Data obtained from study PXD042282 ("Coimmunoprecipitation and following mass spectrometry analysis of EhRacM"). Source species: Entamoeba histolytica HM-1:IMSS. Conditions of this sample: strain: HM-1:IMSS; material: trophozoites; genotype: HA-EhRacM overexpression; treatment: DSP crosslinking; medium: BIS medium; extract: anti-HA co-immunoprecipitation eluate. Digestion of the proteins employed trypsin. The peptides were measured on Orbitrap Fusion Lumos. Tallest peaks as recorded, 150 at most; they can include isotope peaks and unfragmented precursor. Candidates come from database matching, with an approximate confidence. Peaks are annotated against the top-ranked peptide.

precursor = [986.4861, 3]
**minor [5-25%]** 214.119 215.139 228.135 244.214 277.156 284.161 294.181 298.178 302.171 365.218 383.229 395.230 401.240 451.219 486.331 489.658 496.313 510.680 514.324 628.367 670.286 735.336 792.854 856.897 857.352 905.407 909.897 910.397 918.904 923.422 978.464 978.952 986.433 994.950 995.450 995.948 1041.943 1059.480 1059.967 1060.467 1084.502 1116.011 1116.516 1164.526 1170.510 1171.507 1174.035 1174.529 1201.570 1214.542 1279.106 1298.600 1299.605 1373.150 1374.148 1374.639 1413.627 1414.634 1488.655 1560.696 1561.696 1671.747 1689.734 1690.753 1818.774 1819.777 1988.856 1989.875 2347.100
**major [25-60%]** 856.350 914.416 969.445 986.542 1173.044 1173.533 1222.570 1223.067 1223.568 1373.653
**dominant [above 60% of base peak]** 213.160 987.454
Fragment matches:
b2: 213.160
y21 2+ iso1: 1223.067
y24 2+ iso1: 1373.653
y20 2+: 1173.044
y7: 856.350
y21 2+: 1222.570
y8: 969.445
y21 2+ iso2: 1223.568
y24 2+ iso2: 1374.148
y10: 1170.510
y24 2+: 1373.150
internal IST-H2O: 284.161
y15: 1818.774
b4-H2O: 383.229
y18 2+: 1059.480
b4: 401.240
y11: 1298.600
y17 2+ iso1: 995.450
y17 2+: 994.950
y15 iso1: 1819.777
y19 2+: 1116.011
y5: 670.286
y20-NH3 2+: 1164.526
y12: 1413.627
y15 2+: 909.897
y14: 1689.734
y3: 395.230
y10 iso1: 1171.507
y13: 1560.696
b5: 514.324
y17 2+ iso2: 995.948
y13 iso1: 1561.696
b5-H2O: 496.313
y2: 294.181
y11 iso1: 1299.605
internal NL: 228.135
y22 2+: 1279.106
y19 2+ iso1: 1116.516
y7 iso1: 857.352
y12 iso1: 1414.634
internal TL: 215.139
y15 2+ iso1: 910.397
y14-H2O: 1671.747
y24 2+ iso3: 1374.639
a5: 486.331
internal IST: 302.171
internal VN: 214.119
y2-NH3: 277.156
Possible identities:
* VISTLVNLEGIEEFDKSNLGEC[+57.0215]DTFK - 0.99
Molecular formula: C129H205N31O46S; Monoisotopic mass: 2956.4376 Da; Precursor error: -0.4 ppm; Backbone bonds with an ion: 18 of 25; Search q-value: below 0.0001; Taxon: Entamoeba histolytica; Neutral mass: 2956.436 Da; Order taken from the database: V1-I2, S3-T4, G10-I11, S17-N18, G20-E21, C22-D23, F25-K26